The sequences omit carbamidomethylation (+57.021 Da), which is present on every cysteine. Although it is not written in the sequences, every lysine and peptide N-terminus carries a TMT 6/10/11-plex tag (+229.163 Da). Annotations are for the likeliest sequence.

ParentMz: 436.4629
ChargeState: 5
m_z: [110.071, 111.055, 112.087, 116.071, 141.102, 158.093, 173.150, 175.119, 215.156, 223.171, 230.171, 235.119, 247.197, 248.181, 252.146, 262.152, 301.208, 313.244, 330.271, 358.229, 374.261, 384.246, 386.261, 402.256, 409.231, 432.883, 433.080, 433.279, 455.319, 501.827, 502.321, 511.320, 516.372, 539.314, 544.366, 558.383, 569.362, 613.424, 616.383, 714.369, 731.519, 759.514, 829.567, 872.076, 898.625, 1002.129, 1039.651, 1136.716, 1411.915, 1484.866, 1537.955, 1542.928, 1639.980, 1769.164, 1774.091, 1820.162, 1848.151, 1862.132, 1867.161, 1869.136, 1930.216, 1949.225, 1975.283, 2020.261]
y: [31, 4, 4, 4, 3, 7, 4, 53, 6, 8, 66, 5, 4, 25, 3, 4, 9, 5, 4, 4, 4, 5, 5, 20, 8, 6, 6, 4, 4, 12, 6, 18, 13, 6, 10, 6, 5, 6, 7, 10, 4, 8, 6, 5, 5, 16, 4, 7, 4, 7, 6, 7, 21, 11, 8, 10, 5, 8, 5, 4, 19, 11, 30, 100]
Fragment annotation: 110.071 Imm-H, 112.087 Imm-R-NH3, 158.093 y1-NH3, 175.119 y1, 230.171 intact tag, 301.208 b1, 374.261 a2, 384.246 b2-H2O, 402.256 b2, 511.320 a3, 539.314 b3, 569.362 internal PNK, 714.369 y6, 829.567 internal NKK, 1542.928 y9, 1639.980 y10
ID: ATHPNKKPFTGHR (very strong)
Modifications: only the fixed ones | Formula: C90[13C]12H163N26[15N]3O23 | Theoretical neutral mass: 2177.2790 Da | Share of listed intensity explained: 37% | Bonds covered: 6 of 12 | From protein: E3 ubiquitin-protein ligase Midline-1 (MID1, O15344) | Location: 148-160 | Taxon: Homo sapiens | Precursor neutral mass: 2177.278 Da | Order not fixed by the main ion series: N5-K7, P8-H12

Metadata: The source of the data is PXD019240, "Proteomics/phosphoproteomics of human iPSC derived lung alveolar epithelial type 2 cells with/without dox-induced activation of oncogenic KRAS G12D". Species of origin: Homo sapiens. The sample: strain: iPSC line with NKX2-1 GFP and SFTPC tdTomato reporters; material: iPSC-derived alveolar epithelial type 2 cells; genotype: doxycycline-inducible KRAS G12D in AAVS1; extract: phosphopeptide enrichment; tmt mix: doxycycline vs vehicle. The sample was digested using trypsin. Measurements were performed with Q Exactive HF-X as the instrument. Multiply charged fragments may be listed at their singly charged m/z, since the data were charge-deconvoluted.